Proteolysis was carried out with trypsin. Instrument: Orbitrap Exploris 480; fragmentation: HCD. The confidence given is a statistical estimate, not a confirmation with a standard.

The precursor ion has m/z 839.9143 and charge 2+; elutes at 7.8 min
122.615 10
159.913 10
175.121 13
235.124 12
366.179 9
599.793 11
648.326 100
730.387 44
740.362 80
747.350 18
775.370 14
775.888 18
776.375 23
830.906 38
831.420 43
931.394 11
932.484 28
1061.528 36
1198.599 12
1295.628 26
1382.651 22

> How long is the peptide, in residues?
A total of 17 residues.

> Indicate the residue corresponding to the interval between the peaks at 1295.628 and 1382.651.
The match is serine (S): gap 87.023, residue mass 87.032.

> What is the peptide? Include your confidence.
AGAPSPHETTPSGQSVR
Chance of being right: 99%

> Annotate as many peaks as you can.
y(1) +R 175.121, y(7) 730.387, y(8) +T 831.420, y(9) +T 932.484, y(10) +E 1061.528, y(11) +H 1198.599, y(11)++ 599.793, y(12) +P 1295.628, y(12)++ 648.326, y(13) +S 1382.651, y(14)++ +P 740.362, y(15)++ +A 775.888, b(8) 747.350, b(5)-H2O 366.179, precursor-H2O++ 830.906

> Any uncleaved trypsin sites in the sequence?
No, none.